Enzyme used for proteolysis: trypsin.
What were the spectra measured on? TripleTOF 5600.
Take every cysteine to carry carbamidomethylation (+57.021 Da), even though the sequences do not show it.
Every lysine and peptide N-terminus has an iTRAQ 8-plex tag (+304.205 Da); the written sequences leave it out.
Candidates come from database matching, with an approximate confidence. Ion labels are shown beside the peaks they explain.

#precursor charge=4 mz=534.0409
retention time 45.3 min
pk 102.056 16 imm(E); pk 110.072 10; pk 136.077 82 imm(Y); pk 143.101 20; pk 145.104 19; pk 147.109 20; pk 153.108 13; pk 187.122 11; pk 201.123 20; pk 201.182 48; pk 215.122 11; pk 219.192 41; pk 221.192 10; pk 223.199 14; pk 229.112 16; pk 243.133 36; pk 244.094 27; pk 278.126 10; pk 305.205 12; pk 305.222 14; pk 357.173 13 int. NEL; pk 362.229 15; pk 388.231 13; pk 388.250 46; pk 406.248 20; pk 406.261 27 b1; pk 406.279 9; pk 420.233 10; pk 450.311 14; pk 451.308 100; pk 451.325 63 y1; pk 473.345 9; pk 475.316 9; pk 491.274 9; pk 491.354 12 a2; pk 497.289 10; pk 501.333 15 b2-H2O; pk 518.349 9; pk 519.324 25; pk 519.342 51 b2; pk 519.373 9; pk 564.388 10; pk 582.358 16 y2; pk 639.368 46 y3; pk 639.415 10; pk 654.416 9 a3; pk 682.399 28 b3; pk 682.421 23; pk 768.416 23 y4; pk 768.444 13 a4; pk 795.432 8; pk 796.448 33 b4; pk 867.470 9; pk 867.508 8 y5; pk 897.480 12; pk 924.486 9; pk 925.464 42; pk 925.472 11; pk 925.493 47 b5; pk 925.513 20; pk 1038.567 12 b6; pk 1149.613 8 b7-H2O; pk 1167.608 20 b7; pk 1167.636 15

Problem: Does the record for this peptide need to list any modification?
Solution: The answer is no.

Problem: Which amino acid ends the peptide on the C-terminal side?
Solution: That is lysine (K).

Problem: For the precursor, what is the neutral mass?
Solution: 2132.134 Da. Working: subtract the proton mass 1.00728 from the m/z, then multiply by 4.

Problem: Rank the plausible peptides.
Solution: TLYNELEVVEGMK (99%)

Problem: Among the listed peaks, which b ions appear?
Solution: b1, b2, b3, b4, b5, b6 and b7.

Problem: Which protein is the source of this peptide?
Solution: Chaperonin CPN60-2 (Ahy_B09g098392, A0A444XRR7), residues 213 to 225; number of other genes with the same peptide: 3.